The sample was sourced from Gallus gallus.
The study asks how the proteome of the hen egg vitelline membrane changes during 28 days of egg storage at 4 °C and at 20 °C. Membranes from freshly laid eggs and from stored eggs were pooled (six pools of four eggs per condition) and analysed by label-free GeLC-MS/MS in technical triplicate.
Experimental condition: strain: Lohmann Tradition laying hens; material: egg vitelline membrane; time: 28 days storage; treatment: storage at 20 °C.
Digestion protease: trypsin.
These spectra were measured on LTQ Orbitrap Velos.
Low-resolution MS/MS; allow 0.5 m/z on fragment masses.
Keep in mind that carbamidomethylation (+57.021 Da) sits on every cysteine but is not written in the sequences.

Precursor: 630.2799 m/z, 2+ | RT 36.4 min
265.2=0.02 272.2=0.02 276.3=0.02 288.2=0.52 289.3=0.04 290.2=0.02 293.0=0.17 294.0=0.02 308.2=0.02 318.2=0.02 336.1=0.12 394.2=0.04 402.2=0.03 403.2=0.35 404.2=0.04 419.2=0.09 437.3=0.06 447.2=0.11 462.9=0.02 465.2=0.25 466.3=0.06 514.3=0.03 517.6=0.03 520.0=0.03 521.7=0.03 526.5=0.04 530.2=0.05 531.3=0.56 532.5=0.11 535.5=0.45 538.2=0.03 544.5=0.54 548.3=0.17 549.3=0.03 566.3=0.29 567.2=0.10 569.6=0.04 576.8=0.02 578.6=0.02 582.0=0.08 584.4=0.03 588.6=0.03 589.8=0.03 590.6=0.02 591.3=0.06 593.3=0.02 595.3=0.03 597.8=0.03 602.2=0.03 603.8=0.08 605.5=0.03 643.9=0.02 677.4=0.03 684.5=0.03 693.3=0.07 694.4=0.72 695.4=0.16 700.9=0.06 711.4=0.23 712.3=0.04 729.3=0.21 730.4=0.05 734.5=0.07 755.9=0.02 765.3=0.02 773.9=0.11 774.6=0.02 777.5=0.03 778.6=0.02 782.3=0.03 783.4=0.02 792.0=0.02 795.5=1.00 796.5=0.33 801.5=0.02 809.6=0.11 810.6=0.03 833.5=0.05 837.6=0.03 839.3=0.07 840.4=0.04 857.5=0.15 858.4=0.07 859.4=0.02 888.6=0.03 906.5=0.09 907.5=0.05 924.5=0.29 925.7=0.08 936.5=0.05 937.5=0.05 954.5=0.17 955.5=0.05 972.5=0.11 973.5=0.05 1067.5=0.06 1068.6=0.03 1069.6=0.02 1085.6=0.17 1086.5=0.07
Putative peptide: GDYETYQDIR - almost certain, 99%
PTMs: none | Formula: C54H78N14O21 | Monoisotopic mass: 1258.5466 Da | Bonds covered: 8 of 9 | Order taken from the database: G1-D2
Peaks accounted for:
ion	m/z
y2	288.2
a3	308.2
b3-H2O	318.2
b3	336.1
y3	403.2
y3+i	404.2
a4	437.3
b4-H2O	447.2
b4	465.2
b4+i	466.3
y4-NH3	514.3
y4	531.3
y8-H2O^2	535.5
y8^2	544.5
b5-H2O	548.3
b5-H2O+i	549.3
b5	566.3
b5+i	567.2
y5	694.4
y5+i	695.4
b6-H2O	711.4
b6-H2O+i	712.3
b6	729.3
b6+i	730.4
y6-H2O	777.5
y6	795.5
y6+i	796.5
b7-H2O	839.3
b7	857.5
b7+i	858.4
y7-H2O	906.5
y7	924.5
y7+i	925.7
b8-H2O	954.5
b8-H2O+i	955.5
b8	972.5
b8+i	973.5
b9-H2O	1067.5
b9	1085.6
b9+i	1086.5